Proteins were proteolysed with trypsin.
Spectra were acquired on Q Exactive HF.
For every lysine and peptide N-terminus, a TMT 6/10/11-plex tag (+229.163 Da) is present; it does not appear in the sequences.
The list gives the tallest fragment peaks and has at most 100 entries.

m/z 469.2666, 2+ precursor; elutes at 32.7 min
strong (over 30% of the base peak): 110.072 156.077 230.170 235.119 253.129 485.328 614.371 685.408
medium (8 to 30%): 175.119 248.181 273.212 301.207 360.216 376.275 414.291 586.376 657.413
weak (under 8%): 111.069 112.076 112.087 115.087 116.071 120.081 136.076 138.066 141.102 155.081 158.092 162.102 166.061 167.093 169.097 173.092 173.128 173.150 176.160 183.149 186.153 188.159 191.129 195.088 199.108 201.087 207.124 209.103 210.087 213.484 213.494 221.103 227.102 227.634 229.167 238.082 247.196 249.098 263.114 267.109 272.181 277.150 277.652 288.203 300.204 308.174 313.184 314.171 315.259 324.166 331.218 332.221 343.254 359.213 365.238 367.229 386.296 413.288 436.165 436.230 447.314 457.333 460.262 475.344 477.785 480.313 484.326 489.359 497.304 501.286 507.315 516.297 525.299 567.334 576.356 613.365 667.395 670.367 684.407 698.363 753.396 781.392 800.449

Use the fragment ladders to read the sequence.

The precursor at m/z 469.2666 with charge 2+ has a neutral mass of 936.519 Da.

Reading from the C-terminal end, the y series starts at water plus a proton (19.018):
y1 156.077: +137.059 = H
y2 253.129: +97.052 = P
y3 324.166: +71.037 = A
Step from the last y ion to MH+: 613.36 = an open gap

b ions: N-terminus first, starting mass one proton (1.007):
b1 301.207: +300.200 = A with the terminal +229.16
b2 414.291: +113.084 = L/I
b3 485.328: +71.037 = A
b4 614.371: +129.043 = E
b5 685.408: +71.037 = A
What remains between the final b ion and the whole peptide (MH+, less water)? 234.11 = a gap, perhaps A + Y, or F + S, or H + P

The peptide AIAEAPH is the match, with a theoretical mass of 936.523 Da. The steps do not tell L from I, so the letters chosen there are not shown by the ladders.

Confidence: 99%
Assigned peaks: {"156.077": "y1", "253.129": "y2", "324.166": "y3", "301.207": "b1", "414.291": "b2", "485.328": "b3", "614.371": "b4", "685.408": "b5", "138.066": "y1-H2O", "235.119": "y2-H2O", "667.395": "b5-H2O", "273.212": "a1", "386.296": "a2", "457.333": "a3", "586.376": "a4", "657.413": "a5", "460.262": "precursor-H2O(2+)", "141.102": "AP-CO internal", "169.097": "AP internal", "173.092": "AE-CO internal", "201.087": "AE internal", "314.171": "IAE internal", "110.072": "imm. H", "230.170": "tag ion"}